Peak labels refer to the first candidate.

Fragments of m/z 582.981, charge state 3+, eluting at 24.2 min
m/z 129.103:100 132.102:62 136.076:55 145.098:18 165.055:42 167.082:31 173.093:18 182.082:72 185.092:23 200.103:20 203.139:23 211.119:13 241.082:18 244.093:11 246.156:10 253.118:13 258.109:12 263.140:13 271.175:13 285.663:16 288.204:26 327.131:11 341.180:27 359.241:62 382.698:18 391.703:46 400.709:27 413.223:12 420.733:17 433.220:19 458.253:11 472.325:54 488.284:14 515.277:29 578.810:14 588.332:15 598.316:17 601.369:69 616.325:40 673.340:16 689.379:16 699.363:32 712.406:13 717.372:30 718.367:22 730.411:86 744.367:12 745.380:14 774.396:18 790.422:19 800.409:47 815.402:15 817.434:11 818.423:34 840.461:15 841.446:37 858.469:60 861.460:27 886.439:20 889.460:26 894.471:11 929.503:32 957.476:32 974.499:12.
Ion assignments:
132.102	y1
145.098	int TA-CO
173.093	int TA
200.103	int AQ
258.109	int QE
271.175	y2-NH3
288.204	y2
359.241	y3
400.709	b8-H2O(2+)
420.733	y7-H2O(2+)
458.253	b4
472.325	y4
515.277	b5
588.332	a6
598.316	b6-H2O
601.369	y5
616.325	b6
689.379	a7
699.363	b7-H2O
712.406	y6-H2O
717.372	b7
730.411	y6
790.422	a8
800.409	b8-H2O
818.423	b8
840.461	y7-H2O
841.446	y7-NH3
858.469	y7
861.460	a9
889.460	b9
929.503	y8
Hits: {"RLMGGTTTAQEEIARL": 0.99}
Mods: none
Elemental formula: C72H127N23O25S
Theoretical neutral mass: 1745.9094 Da
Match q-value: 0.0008
Source protein: OmpA-like domain-containing protein (NITMOv2_2507, A0A0K2GD97)
Location: 203-218
Measured neutral mass: 1745.921 Da
Order not shown by the fragments: R1-G4

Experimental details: Biological source: Nitrospira moscoviensis. Recorded for this sample: strain: M-1; genome: NZ_CP011801.1; material: cells; medium: NOB mineral salts medium with nitrite; setting: membrane bioreactor, steady state; extract: membrane protein fraction (DDM solubilised). Digested with chymotrypsin. Measurements were performed with Q Exactive as the instrument.